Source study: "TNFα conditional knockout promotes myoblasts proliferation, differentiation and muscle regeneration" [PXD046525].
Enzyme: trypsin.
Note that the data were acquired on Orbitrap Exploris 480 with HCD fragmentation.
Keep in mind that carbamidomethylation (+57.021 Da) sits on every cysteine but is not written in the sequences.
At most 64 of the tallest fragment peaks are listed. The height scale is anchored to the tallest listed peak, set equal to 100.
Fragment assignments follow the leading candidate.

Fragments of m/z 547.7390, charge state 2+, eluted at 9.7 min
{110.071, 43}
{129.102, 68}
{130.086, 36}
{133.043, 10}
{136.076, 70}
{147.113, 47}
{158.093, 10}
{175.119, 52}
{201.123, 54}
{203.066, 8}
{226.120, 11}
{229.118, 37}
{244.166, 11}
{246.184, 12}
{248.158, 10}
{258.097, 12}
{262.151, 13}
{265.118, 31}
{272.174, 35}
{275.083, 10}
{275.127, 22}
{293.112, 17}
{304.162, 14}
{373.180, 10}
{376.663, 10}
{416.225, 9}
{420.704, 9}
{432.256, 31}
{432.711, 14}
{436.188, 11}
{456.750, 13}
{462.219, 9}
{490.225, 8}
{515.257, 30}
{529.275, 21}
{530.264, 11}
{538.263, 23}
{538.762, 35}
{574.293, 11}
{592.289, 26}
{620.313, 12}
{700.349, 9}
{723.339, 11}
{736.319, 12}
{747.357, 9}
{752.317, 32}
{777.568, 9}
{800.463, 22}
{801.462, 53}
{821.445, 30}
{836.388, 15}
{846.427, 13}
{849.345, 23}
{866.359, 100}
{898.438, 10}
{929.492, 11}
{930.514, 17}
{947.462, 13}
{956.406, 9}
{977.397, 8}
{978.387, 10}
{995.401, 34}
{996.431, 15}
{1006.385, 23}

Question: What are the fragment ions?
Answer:
175.119: y1 +R
262.151: y2 +S
432.256: y4 +GI
592.289: y5 +C
752.317: y6 +C
376.663: y6^2
866.359: y7 +N
995.401: y8 +E
229.118: b2 +VE
158.093: y1-17
977.397: y8-18
201.123: a2
133.043: imm(C(cam))

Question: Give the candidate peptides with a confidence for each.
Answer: VENCCGISR
Conf.: 0.99
Other possibilities: -